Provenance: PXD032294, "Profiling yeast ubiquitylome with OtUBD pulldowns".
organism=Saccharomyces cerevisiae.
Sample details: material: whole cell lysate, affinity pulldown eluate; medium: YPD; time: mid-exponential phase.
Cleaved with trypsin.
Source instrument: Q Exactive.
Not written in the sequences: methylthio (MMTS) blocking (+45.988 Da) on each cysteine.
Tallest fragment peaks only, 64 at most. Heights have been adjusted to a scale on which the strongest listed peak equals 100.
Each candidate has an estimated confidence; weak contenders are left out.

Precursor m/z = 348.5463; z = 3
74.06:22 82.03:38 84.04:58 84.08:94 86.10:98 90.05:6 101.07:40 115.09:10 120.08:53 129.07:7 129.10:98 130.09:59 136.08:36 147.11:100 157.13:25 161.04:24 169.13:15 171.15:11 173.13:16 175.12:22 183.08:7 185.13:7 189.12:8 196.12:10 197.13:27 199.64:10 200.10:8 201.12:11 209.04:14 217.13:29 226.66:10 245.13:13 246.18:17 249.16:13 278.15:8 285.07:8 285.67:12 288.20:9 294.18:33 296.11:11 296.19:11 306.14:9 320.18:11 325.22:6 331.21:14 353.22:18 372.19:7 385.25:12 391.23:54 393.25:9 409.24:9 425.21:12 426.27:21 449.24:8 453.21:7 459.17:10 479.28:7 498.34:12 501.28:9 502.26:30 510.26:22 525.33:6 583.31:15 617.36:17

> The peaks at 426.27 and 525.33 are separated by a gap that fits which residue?
The two peaks differ by 99.06; this matches valine (V), residue mass 99.07.

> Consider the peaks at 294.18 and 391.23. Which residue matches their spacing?
The observed gap, 97.05, agrees with the residue mass of proline (P), 97.05.

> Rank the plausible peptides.
TKPVVQPFK
Posterior probability: 99%

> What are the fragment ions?
147.11: y1, 74.06: y1++, 294.18: y2, 391.23: y3, 196.12: y3++, 426.27: b4, 525.33: b5, 129.10: y1-H2O, 130.09: y1-NH3, 501.28: y4-H2O, 502.26: y4-NH3, 409.24: b4-NH3, 296.19: int PVV, 325.22: int KPV, 84.04: imm. Q-NH3, 84.08: imm. K-NH3, 101.07: imm. Q, 120.08: imm. F

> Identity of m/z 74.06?
m/z 74.06 is labelled y1++, which refers to the last residue (K), charge 2+.